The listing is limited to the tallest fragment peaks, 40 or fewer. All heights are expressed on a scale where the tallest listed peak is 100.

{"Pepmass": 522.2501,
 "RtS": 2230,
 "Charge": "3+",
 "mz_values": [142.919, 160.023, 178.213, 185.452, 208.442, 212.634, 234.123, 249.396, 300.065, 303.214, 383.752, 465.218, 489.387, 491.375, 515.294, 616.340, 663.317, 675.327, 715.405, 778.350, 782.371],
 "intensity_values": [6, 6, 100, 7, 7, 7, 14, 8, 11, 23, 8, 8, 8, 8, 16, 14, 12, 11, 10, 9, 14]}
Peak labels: 663.317 y5 | 675.327 y10^2+ | 778.350 y6
Leading candidate: NTIDTK[GG]DYSTHR
Certainty: 0.90
Close rivals: none found
Explained intensity: 10%; Backbone bonds with an ion: 3 of 11; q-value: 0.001; Measured neutral mass: 1563.728 Da; Residues whose order the peaks leave open: N1-T2, I3-K6, Y8-R12

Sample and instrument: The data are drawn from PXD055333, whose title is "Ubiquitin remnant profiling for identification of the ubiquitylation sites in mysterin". This one is from Homo sapiens. Digestion protease: trypsin. The instrument in this experiment was Orbitrap Fusion Lumos; ions were fragmented by HCD.